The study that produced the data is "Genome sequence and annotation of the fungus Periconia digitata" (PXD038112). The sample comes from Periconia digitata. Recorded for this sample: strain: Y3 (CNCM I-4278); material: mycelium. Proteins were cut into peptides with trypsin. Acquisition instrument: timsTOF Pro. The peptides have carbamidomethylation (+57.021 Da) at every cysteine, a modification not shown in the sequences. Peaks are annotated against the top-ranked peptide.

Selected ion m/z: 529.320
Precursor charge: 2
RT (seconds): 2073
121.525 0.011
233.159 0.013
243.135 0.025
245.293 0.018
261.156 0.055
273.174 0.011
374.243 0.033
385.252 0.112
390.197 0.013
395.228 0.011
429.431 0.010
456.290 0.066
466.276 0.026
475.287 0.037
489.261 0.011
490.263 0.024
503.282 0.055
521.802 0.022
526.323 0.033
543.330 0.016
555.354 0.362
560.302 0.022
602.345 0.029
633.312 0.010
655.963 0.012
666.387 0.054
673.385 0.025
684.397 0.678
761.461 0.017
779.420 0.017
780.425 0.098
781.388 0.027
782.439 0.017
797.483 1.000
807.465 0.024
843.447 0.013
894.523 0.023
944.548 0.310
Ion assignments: 385.252: y3; 456.290: y4; 555.354: y5; 684.397: y6; 797.483: y7; 944.548: y8; 261.156: b2; 374.243: b3; 503.282: b4; 602.345: b5; 673.385: b6; 666.387: y6-H2O; 233.159: a2; 475.287: a4; 390.197: int. FLE
Best match: IFLEVAIPR
Reliability: near certain, 99%
Formula: C51H84N12O12 | Intensity explained: 85% | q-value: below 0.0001 | From protein: Methyltransferase domain-containing protein (PDIGIT_LOCUS9008, A0A9W4UH79) | Protein positions: 169-177